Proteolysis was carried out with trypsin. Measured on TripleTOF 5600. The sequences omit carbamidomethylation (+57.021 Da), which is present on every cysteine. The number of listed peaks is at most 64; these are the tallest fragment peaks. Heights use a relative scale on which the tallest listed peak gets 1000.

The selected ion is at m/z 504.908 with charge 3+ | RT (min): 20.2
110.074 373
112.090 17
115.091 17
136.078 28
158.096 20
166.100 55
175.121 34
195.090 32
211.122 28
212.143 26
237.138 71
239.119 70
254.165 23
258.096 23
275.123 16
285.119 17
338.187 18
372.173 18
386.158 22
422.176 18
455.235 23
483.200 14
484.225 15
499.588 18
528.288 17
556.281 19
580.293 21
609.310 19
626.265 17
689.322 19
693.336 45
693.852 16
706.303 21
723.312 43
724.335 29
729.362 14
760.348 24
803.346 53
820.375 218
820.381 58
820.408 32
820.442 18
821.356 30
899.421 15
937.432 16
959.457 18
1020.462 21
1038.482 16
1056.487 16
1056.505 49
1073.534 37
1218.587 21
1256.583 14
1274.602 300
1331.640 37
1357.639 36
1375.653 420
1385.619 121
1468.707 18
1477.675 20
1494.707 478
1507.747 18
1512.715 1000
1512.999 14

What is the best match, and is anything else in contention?
HTGGSPRPPCQYR
Est. probability: 0.99
Could also be: nothing close

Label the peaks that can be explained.
110.074  immonium H
136.078  immonium Y
175.121  y1
211.122  a2
338.187  y2
422.176  b5-H2O
483.200  internal-PPCQ
626.265  y4
693.336  b7
706.303  y5-NH3
723.312  y5
803.346  y6-NH3
820.375  y6
959.457  y7-NH3
1056.505  y8-NH3
1073.534  y8
1256.583  y11-H2O
1274.602  y11
1357.639  y12-H2O
1375.653  y12
1512.715  precursor

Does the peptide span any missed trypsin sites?
No site was missed.